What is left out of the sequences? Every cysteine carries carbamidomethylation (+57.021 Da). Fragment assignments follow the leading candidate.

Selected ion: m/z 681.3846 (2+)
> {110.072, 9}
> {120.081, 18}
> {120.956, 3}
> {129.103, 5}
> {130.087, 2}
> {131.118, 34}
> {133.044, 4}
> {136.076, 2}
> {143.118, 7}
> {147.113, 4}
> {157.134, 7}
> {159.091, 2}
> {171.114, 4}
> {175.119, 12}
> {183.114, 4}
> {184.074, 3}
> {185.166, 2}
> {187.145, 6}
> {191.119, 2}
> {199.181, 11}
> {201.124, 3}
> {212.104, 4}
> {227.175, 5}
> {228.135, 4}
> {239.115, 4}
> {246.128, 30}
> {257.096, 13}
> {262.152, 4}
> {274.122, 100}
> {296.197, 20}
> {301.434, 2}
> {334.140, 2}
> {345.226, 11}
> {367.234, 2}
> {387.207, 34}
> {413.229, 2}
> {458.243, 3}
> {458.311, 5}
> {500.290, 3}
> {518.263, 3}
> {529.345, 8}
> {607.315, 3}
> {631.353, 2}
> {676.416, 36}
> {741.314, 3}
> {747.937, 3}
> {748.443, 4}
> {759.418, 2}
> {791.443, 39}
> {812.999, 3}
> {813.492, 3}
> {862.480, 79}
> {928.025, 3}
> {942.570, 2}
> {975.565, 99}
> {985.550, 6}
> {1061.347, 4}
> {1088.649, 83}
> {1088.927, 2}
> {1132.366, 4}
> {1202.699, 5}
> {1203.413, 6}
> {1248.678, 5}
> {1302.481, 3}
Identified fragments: 175.119 = y1 +R, 345.226 = y3 +GI, 458.311 = y4 +I, 529.345 = y5 +A, 676.416 = y6 +F, 791.443 = y7 +D, 862.480 = y8 +A, 975.565 = y9 +L, 1088.649 = y10 +I, 1248.678 = y11 +C, 274.122 = b2 +LC, 387.207 = b3 +I, 500.290 = b4 +L, 246.128 = a2, 143.118 = int(IG-CO), 171.114 = int(IG), 199.181 = int(IL-CO), 227.175 = int(IL), 334.140 = int(ADF), 458.243 = int(CILA), 120.081 = imm(F), 133.044 = imm(C(cam))
Proposed sequence: LCILADFAIGIR (almost certain, 99%)
Modifications: only the fixed ones | Formula: C62H104N16O16S | Mass error: +0.7 ppm | Bonds covered: 10 of 11 | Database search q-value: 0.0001 | Protein's organism: Danio rerio | Residues the ladder does not order: G10-I11

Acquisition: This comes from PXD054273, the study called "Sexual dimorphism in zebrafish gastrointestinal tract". Biological source: Danio rerio. Conditions of this sample: material: gastrointestinal tract. For digestion, trypsin was used. The fragmentation method was HCD, and the measurements were made on Q Exactive HF.